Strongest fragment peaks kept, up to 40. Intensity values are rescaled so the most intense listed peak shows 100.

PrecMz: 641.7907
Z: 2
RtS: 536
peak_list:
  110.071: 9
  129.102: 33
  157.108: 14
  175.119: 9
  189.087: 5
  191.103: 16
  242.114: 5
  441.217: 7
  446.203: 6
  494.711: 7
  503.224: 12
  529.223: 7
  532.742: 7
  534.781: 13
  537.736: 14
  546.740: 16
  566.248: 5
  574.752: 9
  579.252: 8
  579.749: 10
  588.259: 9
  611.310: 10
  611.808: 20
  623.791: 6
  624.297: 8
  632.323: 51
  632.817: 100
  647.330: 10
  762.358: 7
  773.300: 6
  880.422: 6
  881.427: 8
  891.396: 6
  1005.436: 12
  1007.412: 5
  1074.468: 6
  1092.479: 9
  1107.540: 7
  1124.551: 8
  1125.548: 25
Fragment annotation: 110.071 [H immonium]; 191.103 [y2]; 446.203 [b7^2]; 494.711 [b8-NH3^2]; 503.224 [b8^2]; 537.736 [b9-H2O^2]; 546.740 [b9^2]; 588.259 [b10-H2O^2]; 647.330 [b5]; 762.358 [b6]; 773.300 [y7]; 891.396 [b7]; 1005.436 [b8]; 1007.412 [y9]; 1074.468 [b9-H2O]; 1092.479 [b9]
Match: KFYAHDENSTA (confidence 99%)
Mods: none | Molecular formula: C56H79N15O20 | Monoisotopic mass: 1281.5626 Da | Share of listed intensity explained: 28% | Bonds covered: 7 of 10 | Measured neutral mass: 1281.567 Da | Order not shown by the fragments: K1-F2, Y3-A4, T10-A11

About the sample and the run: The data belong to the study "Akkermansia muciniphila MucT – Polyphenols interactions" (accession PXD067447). Sample: Akkermansia muciniphila ATCC BAA-835. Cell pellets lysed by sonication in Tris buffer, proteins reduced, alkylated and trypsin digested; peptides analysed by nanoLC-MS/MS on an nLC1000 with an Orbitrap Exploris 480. Proteins were cut into peptides with trypsin. The spectra come from Orbitrap Exploris 480, and fragmentation was by HCD.